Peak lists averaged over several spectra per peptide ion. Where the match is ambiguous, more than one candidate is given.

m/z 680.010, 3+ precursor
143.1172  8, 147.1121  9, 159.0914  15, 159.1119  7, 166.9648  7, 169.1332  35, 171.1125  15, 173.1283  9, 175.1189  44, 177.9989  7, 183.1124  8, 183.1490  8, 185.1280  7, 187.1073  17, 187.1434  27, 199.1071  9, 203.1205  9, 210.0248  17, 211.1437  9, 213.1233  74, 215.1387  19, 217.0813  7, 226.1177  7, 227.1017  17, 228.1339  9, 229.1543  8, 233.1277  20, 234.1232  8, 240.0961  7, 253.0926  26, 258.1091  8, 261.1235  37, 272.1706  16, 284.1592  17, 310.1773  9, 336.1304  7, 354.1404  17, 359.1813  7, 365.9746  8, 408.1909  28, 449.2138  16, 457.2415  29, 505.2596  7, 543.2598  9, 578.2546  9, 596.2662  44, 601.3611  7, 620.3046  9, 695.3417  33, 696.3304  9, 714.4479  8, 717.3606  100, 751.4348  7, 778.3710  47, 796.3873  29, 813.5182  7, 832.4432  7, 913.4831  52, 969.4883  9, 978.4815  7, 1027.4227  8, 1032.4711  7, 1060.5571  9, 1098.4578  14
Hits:
* DHTLEVTLSEPVPYFYK (prob. 0.99)
Modifications: none
Theoretical neutral mass: 2037.0095 Da
Bond coverage: 11 of 16
Organism: Escherichia coli
Fragment matches: 147.1121 -> y1; 310.1773 -> y2; 457.2415 -> y3; 620.3046 -> y4; 717.3606 -> y5; 359.1813 -> y5++; 913.4831 -> y7; 253.0926 -> b2; 354.1404 -> b3; 596.2662 -> b5; 695.3417 -> b6; 796.3873 -> b7; 336.1304 -> b3-H2O; 449.2138 -> b4-H2O; 578.2546 -> b5-H2O; 778.3710 -> b7-H2O; 978.4815 -> b9-H2O; 187.1434 -> int. TL-CO; 199.1071 -> int. EP-CO; 215.1387 -> int. TL; 217.0813 -> int. SE; 227.1017 -> int. EP; 233.1277 -> int. PY-CO; 261.1235 -> int. PY; 408.1909 -> int. PYF

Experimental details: The sample analysed here came from Escherichia coli. Tandem mass spectra were obtained by HCD.